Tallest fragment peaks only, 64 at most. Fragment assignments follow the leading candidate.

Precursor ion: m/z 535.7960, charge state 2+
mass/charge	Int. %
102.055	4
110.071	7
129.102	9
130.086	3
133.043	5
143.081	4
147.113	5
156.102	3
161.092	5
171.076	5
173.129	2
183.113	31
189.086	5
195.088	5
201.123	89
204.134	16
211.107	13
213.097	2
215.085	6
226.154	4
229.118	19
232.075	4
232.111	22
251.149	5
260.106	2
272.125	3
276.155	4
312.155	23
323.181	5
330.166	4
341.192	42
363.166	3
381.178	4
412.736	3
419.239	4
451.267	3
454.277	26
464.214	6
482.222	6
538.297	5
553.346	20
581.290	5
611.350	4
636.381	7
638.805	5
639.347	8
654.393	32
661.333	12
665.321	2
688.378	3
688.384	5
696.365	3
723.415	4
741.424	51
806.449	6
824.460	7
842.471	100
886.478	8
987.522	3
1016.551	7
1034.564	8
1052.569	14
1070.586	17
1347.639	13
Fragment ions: y8 842.47 | a2 201.12 | y7 741.42 | y3 341.19 | y6 654.39 | y4 454.28 | b3-H2O 312.16 | y5 553.35 | b2 229.12 | prec 1070.59 | y2 204.13 | b2-H2O 211.11 | y1-H2O 129.10 | Imm-H 110.07 | y6-H2O 636.38 | y8-H2O 824.46 | TS-CO internal 161.09 | LH internal 251.15 | TS internal 189.09 | y1 147.11 | y3-H2O 323.18 | TS-H2O internal 171.08 | HG internal 195.09 | a1 102.06 | b3 330.17 | y7-H2O 723.42 | TVLH internal 451.27 | y8-H2O^2 412.74 | y1-NH3 130.09
Candidate: EVTSTVLHGK - 0.99
PTMs: none
Formula: C46H79N13O16
Mass error: +0.6 ppm
Intensity explained: 70%
Order not shown by the fragments: E1-V2
Probable co-eluting peptide: C[+57.0215]VAC[+57.0215]ETPKPGTC[+57.0215]VK/3 at m/z 536.25, with b2 260.11 | y6 661.33 | y8 886.48 | y9 987.52 | y12 1347.64

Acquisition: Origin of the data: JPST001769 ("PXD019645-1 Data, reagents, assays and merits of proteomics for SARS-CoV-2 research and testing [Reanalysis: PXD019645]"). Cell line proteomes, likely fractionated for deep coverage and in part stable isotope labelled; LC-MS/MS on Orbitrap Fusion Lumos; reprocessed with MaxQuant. The peptides come from proteins digested with trypsin. Instrument of acquisition: Orbitrap Fusion Lumos.